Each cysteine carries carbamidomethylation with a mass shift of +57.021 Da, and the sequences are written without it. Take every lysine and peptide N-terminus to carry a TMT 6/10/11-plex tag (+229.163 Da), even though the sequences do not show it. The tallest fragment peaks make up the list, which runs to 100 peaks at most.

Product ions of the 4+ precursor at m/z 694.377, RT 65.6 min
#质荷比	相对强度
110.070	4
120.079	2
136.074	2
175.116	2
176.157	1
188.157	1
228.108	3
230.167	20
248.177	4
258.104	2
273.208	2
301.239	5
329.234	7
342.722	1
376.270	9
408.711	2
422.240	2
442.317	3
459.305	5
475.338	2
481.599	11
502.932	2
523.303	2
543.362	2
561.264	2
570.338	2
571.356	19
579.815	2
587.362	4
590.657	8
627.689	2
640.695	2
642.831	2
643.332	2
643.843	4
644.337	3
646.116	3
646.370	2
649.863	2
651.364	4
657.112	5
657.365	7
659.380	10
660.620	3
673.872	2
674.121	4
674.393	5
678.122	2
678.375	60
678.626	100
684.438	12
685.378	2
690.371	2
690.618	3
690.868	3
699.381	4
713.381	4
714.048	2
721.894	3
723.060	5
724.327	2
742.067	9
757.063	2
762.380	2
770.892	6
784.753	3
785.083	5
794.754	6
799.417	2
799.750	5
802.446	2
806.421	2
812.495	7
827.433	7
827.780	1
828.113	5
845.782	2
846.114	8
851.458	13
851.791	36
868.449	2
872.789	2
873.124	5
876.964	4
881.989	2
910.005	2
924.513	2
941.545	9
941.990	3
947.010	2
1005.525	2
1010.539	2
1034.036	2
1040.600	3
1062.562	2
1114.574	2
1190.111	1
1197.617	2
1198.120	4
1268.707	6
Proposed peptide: VLELQEVIDRQAREQSQM[Oxidation]K (confidence 0.99)
PTMs: oxidation on M18 | Formula: C112[13C]8H206N32[15N]2O38S | Theoretical neutral mass: 2773.5162 Da | Matched intensity: 51% | Taxon: Mus musculus | Measured neutral mass: 2773.479 Da | Order taken from the database: I8-D9, R10-S16
Peak identities: 376.270 y1, 523.303 y2, 651.364 y3, 502.932 y10^3, 329.234 b1, 442.317 b2, 571.356 b3, 684.438 b4, 812.495 b5, 941.545 b6, 1040.600 b7, 1268.707 b9, 1062.562 b16^2, 459.305 y2-64, 587.362 y3-64, 674.393 y4-64, 802.446 y5-64, 924.513 b6-17, 881.989 b13-17^2, 1010.539 b15-17^2, 301.239 a1, 543.362 a3, 678.375 parent-64^4, 230.167 intact tag, 678.626 parent-64^4 iso1

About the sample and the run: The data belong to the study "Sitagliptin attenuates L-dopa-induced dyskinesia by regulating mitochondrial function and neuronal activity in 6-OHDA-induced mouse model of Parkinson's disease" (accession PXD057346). In terms of species, the sample is from Mus musculus. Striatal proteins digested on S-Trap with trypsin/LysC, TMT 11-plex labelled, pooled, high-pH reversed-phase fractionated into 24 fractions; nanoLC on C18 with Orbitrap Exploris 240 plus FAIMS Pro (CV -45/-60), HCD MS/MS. Conditions of this sample: run type: fraction series; material: striatum; mixed conditions: vehicle + L-dopa and sitagliptin + L-dopa; fraction: fraction 09. Protease used: trypsin. Measured on Orbitrap Exploris 240 (HCD).